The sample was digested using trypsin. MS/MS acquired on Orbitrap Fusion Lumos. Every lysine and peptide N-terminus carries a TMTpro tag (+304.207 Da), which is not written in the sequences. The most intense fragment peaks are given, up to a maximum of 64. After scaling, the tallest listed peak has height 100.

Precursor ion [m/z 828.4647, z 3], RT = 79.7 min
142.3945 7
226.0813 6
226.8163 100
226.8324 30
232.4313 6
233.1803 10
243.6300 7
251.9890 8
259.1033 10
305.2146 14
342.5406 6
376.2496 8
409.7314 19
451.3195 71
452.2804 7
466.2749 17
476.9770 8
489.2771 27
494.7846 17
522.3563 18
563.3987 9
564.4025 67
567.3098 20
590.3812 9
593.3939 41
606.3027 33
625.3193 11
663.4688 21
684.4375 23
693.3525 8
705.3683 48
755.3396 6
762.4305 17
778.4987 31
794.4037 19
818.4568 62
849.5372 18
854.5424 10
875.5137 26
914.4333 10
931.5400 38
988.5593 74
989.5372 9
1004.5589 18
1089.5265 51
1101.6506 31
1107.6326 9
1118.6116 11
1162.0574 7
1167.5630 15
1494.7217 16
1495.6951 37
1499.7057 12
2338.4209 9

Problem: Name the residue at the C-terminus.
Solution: K = lysine.

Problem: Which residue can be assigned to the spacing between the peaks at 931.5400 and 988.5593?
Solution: The distance between the peaks is 57.0193, which fits the residue mass of glycine (G), 57.0215.

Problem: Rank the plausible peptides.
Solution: EGDVLLGISTSGNSAN[+0.9840]VIK
Confidence in the match: 99%

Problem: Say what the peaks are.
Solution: b7 at 988.5593; y1 at 451.3195; y2 at 564.4025; b5 at 818.4568; b4 at 705.3683; b6 at 931.5400; b3 at 606.3027; b8 at 1101.6506; y4 at 778.4987; y3 at 663.4688; y5 at 849.5372; intact tag at 305.2146; internal-SGN at 259.1033; y8 at 1107.6326

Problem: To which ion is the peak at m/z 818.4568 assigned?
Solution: Ion: b5. m/z: 818.4568. Corresponds to the first 5 residues (EGDVL), charge 1+.

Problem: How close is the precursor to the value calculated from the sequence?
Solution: The mass error is -2.1 ppm, as the calculated m/z is 828.4665.

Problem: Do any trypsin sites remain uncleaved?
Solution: No, none.

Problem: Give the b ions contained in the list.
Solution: b3, b4, b5, b6, b7 and b8.